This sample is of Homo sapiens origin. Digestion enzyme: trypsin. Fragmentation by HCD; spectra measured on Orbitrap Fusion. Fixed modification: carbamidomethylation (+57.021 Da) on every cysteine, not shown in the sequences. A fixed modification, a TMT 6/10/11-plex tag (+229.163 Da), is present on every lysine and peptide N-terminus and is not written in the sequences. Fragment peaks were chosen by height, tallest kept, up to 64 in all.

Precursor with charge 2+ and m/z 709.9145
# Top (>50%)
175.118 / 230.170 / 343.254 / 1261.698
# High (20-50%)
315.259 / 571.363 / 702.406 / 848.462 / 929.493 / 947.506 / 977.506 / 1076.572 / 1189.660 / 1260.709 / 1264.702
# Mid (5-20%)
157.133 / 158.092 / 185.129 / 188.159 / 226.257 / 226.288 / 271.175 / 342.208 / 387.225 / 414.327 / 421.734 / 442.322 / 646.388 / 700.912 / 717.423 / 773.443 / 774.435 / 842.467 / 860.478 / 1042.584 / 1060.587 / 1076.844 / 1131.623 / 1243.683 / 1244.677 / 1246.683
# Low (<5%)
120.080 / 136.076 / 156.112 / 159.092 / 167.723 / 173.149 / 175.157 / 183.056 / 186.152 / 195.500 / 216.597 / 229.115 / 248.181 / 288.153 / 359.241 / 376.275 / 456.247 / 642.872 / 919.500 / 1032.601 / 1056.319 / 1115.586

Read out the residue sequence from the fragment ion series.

The precursor, m/z 709.9145 with charge state 2+, has neutral mass 1417.814 Da.

Series: y; read from: C-terminus; start: water plus a proton (19.018):
y1 175.118: +156.100 = R
y3 359.241: +184.123 = a gap (could be A + L/I, in either order)
y? 646.388: +287.147 = a gap (could be M + R, in either order)
y? 717.423: +71.035 = A
y? 848.462: +131.039 = M
y? 977.506: +129.044 = E
y? 1076.572: +99.066 = V
Interval from the last y ion to the full peptide (MH+): 342.25 = L/I with the terminal +229.16

b ladder (N-terminus first), start = proton (1.007):
b1 343.254: +342.247 = L/I with the terminal +229.16
b2 442.322: +99.068 = V
b3 571.363: +129.041 = E
b4 702.406: +131.043 = M
b5 773.443: +71.037 = A
b6 860.478: +87.035 = S
b7 947.506: +87.028 = S
b8 1060.587: +113.081 = L/I
b9 1131.623: +71.036 = A
What is left from the last b ion to MH+ less water: 269.19 = a gap (could be L/I + R, in either order)

Across the two ladders, b 1131.623 to the complement of y 175.118: 113.09 = L/I

The peptide that matches is LVEMASSLAIR, with a calculated mass of 1417.817 Da. Caveat: nothing in these steps tells L from I.

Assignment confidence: 99%
Matched peaks: {"LA-CO internal": 157.133, "y1-NH3+": 158.092, "y1+": 175.118, "LA internal": 185.129, "intact tag": 230.170, "y2-NH3+": 271.175, "SSL internal": 288.153, "a1+": 315.259, "y3-NH3+": 342.208, "b1+": 343.254, "y3+": 359.241, "a2+": 414.327, "b2+": 442.322, "b3+": 571.363, "y6+": 646.388, "p-H2O++": 700.912, "b4+": 702.406, "y7+": 717.423, "b5+": 773.443, "b6-H2O+": 842.467, "y8+": 848.462, "b6+": 860.478, "b7-H2O+": 929.493, "b7+": 947.506, "y9+": 977.506, "b8-H2O+": 1042.584, "b8+": 1060.587, "y10+": 1076.572, "b9+": 1131.623}